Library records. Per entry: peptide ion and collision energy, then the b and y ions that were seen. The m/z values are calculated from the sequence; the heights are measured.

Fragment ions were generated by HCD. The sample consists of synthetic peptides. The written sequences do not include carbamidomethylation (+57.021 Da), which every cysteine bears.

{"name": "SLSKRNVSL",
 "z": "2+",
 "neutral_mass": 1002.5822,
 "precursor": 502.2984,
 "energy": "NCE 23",
 "masses": [132.102, 201.123, 219.134, 288.155, 358.724, 393.235, 402.240, 416.250, 436.751, 458.782, 588.346, 716.441, 785.463, 803.473],
 "heights": [16, 45, 30, 13, 9, 65, 75, 36, 89, 15, 28, 12, 40, 100],
 "assignment": ["y1", "b2", "y2", "b3", "y6^2+", "b7^2+", "y7^2+", "b4", "b8^2+", "y8^2+", "y5", "y6", "b7", "y7"]}

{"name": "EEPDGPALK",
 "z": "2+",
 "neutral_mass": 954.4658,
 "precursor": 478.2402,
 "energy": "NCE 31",
 "masses": [147.113, 259.092, 260.197, 331.234, 349.198, 428.287, 485.308, 600.335, 697.388],
 "heights": [9, 10, 5, 1, 100, 6, 31, 27, 57],
 "assignment": ["y1", "b2", "y2", "y3", "y7^2+", "y4", "y5", "y6", "y7"]}

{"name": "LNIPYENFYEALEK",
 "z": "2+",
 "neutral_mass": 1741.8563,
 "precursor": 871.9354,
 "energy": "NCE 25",
 "masses": [147.113, 228.134, 276.155, 341.218, 389.239, 438.271, 460.277, 589.319, 601.334, 653.304, 701.830, 730.377, 752.383, 758.372, 899.451, 991.488, 1013.494, 1142.536, 1154.552, 1283.594, 1305.600, 1354.631, 1402.652, 1515.737, 1596.758, 1629.780],
 "heights": [1, 92, 2, 16, 2, 1, 3, 2, 1, 1, 87, 1, 4, 31, 3, 1, 7, 7, 1, 1, 8, 1, 100, 4, 1, 1],
 "assignment": ["y1", "b2", "y2", "b3", "y3", "b4", "y4", "y5", "b5", "y10^2+", "y11^2+", "b6", "y6", "y12^2+", "y7", "b8", "y8", "y9", "b9", "b10", "y10", "b11", "y11", "y12", "b13", "y13"]}

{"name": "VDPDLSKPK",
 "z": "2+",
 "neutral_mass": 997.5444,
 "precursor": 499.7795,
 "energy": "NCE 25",
 "masses": [147.113, 215.103, 244.166, 312.155, 344.205, 372.261, 392.732, 427.182, 450.245, 459.293, 540.266, 572.377, 627.298, 687.404, 755.393, 784.456, 899.483],
 "heights": [1, 10, 1, 1, 1, 1, 100, 1, 9, 2, 1, 3, 1, 2, 1, 16, 1],
 "assignment": ["y1", "b2", "y2", "b3", "y6^2+", "y3", "y7^2+", "b4", "y8^2+", "y4", "b5", "y5", "b6", "y6", "b7", "y7", "y8"]}

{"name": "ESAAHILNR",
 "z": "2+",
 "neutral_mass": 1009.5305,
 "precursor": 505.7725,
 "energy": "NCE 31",
 "masses": [175.119, 217.082, 288.119, 289.162, 326.698, 359.156, 362.217, 397.735, 402.246, 441.251, 496.215, 515.330, 609.299, 652.389, 722.383, 723.426, 794.463, 836.426, 881.495],
 "heights": [36, 8, 20, 19, 89, 4, 41, 38, 74, 45, 21, 100, 13, 89, 2, 36, 23, 13, 6],
 "assignment": ["y1", "b2", "b3", "y2", "y5^2+", "b4", "y6^2+", "y7^2+", "y3", "y8^2+", "b5", "y4", "b6", "y5", "b7", "y6", "y7", "b8", "y8"]}

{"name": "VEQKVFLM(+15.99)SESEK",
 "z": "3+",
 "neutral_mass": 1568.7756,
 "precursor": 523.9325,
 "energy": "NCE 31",
 "masses": [147.113, 229.118, 243.140, 276.155, 357.177, 363.187, 363.652, 366.208, 420.194, 422.750, 485.272, 492.230, 493.729, 543.263, 579.262, 584.340, 607.310, 671.340, 726.297, 731.409, 735.861, 839.382, 844.493, 986.450, 1085.518, 1213.613],
 "heights": [28, 97, 2, 9, 12, 44, 6, 5, 10, 2, 28, 14, 5, 2, 98, 18, 69, 50, 88, 33, 77, 55, 11, 100, 69, 12],
 "assignment": ["y1", "b2", "b4^2+", "y2", "b3", "y3", "y6^2+", "b6^2+", "y7^2+", "b7^2+", "b4", "y4", "y8^2+", "y9^2+", "y5", "b5", "y10^2+", "y11^2+", "y6", "b6", "y12^2+", "y7", "b7", "y8", "y9", "y10"]}

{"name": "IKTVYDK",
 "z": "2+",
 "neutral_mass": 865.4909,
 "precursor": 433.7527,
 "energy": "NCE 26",
 "masses": [147.113, 242.186, 377.211, 625.319, 753.414],
 "heights": [11, 6, 6, 2, 100],
 "assignment": ["y1", "b2", "y6^2+", "y5", "y6"]}

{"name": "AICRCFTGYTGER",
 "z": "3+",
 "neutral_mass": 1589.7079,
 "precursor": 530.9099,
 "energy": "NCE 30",
 "masses": [175.119, 185.128, 231.619, 313.151, 331.149, 361.183, 404.683, 455.207, 462.231, 483.718, 623.785, 625.294, 661.291, 682.315, 703.801, 760.343, 783.363, 808.359, 909.407, 930.432, 966.428, 1090.462],
 "heights": [13, 10, 2, 2, 1, 13, 1, 3, 30, 2, 7, 12, 5, 51, 100, 6, 18, 6, 2, 2, 6, 1],
 "assignment": ["y1", "b2", "y4^2+", "y5^2+", "b5^2+", "y3", "b6^2+", "b7^2+", "y4", "b8^2+", "y10^2+", "y5", "b5", "y6", "y11^2+", "y12^2+", "y7", "b6", "b7", "y8", "b8", "y9"]}

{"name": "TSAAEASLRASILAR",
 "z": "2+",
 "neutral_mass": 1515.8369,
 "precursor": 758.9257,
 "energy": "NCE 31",
 "masses": [175.119, 189.087, 246.156, 260.124, 331.161, 460.204, 529.327, 559.356, 630.393, 664.886, 887.458, 1045.527, 1158.611, 1271.695, 1342.733],
 "heights": [100, 5, 7, 18, 9, 7, 92, 6, 24, 7, 10, 8, 24, 16, 50],
 "assignment": ["y1", "b2", "y2", "b3", "b4", "b5", "y10^2+", "y5", "y6", "y13^2+", "b9", "b11", "b12", "b13", "b14"]}

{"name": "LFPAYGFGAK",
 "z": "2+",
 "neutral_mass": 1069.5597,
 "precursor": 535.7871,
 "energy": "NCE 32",
 "masses": [147.113, 218.150, 240.134, 261.160, 275.171, 321.666, 358.213, 405.711, 422.240, 429.250, 479.261, 642.325, 713.362, 810.414, 957.483],
 "heights": [3, 1, 1, 10, 4, 1, 1, 100, 4, 1, 11, 29, 23, 55, 1],
 "assignment": ["y1", "y2", "y5^2+", "b2", "y3", "y6^2+", "b3", "y8^2+", "y4", "b4", "y5", "y6", "y7", "y8", "y9"]}